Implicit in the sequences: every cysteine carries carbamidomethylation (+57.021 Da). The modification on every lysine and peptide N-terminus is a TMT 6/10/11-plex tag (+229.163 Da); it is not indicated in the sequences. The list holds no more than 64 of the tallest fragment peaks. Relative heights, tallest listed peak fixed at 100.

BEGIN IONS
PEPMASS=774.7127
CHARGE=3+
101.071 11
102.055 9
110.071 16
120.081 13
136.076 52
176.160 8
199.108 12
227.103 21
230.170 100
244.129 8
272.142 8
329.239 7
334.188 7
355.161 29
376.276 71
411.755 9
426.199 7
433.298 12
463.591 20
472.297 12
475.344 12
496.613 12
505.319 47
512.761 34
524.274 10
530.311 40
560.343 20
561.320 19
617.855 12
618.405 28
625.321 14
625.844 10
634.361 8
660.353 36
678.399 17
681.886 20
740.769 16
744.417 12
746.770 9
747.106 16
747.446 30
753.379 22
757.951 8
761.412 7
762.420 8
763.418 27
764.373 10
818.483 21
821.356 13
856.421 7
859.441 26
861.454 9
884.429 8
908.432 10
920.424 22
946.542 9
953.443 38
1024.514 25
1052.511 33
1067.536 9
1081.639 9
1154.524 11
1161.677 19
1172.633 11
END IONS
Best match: YMTQMS[Phospho]VPEQAELEK, 99%
Chemical formula: C92[13C]8H163N20[15N]2O34PS2 | Calculated monoisotopic mass: 2321.1090 Da | Bond coverage: 11 of 14 | Protein: Pericentriolar material 1 (Pcm1, A0A8I5ZUW5) | Residues: 88-102 | Taxon: Rattus norvegicus
Fragment ions: Q immonium = 101.071, E immonium = 102.055, Y immonium = 136.076, tag ion = 230.170, PEQ internal = 355.161, y1 = 376.276, PEQA internal = 426.199, y2 = 505.319, b2 = 524.274, y3 = 618.405, b3 = 625.321, y4 = 747.446, b4 = 753.379, y5 = 818.483, a5 = 856.421, b5 = 884.429, y6 = 946.542, b6-H3PO4 = 953.443, b7-H3PO4 = 1052.511, y8 = 1172.633

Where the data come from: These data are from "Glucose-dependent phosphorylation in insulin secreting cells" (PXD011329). The sample was taken from Rattus norvegicus. The study asks how glucose stimulation changes protein phosphorylation and kinase activity over time in insulin-secreting rat beta-cells. INS-1E cells were exposed to high glucose (16.7 mM) or kept at low glucose (2.5 mM) for 5, 30 and 60 min. Samples were TMT10plex-multiplexed, so each run holds several conditions, and both phospho-enriched and non-enriched fractions were analysed. RIPA lysis, TCEP reduction, iodoacetamide alkylation, methanol/chloroform precipitation, trypsin/LysC digestion, TMT10plex labelling and pooling, TiO2 phosphopeptide enrichment; nano RP-LC MS/MS on an LTQ Orbitrap Elite with C18 PepMap columns. Sample details: strain: INS-1E; material: cell lysate; medium: Krebs-Ringer bicarbonate HEPES buffer; extract: TiO2 phosphopeptide-enriched; multiplexed conditions: high glucose 16.7 mM and low glucose 2.5 mM at 5, 30 and 60 min. Proteins were subjected to digestion with trypsin. Acquisition was done on LTQ Orbitrap Elite.